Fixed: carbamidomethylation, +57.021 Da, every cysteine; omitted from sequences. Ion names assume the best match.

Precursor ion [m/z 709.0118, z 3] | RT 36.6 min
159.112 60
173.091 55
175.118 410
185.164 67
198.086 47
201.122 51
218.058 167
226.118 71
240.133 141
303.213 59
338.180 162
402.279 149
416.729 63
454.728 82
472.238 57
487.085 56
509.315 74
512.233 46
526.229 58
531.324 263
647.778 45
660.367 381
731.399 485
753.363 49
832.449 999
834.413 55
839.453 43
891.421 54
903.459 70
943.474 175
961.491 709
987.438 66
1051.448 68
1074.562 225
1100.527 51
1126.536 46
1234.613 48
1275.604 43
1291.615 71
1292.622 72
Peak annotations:
ion	m/z
internal TA	173.09
y1+	175.12
internal GC	218.06
y2+	303.21
y3+	402.28
y7++	416.73
y8-H2O++	472.24
b9++	526.23
y4+	531.32
y5+	660.37
y6+	731.40
y7+	832.45
b7+	834.41
b8+	891.42
y8-H2O+	943.47
y8+	961.49
b9+	1051.45
y9+	1074.56
y10+	1234.61
y11+	1291.62
y11+ isotope	1292.62
ID: KKM[Oxidation]EDSVGCLETAEEVKR (very high)
Theoretical neutral mass: 2124.0191 Da | Error: -2.6 ppm | Intensity explained: 78% | Bonds covered: 11 of 17 | Protein match: Myosin-9 (MYH9, P35579) | Location: 1371-1388 | Organism: Homo sapiens | Stretches of unproven order: K1-V7

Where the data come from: The specimen is from Homo sapiens. Sample details: strain: HEK293; material: NOX4 co-immunoprecipitate from cell lysate; treatment: bait: anti-NOX4 antibody; mixed: NOX4 overexpressing versus control HEK293 cells; fraction: gel slice 08. The sample was digested using trypsin. For these spectra the fragmentation method was HCD.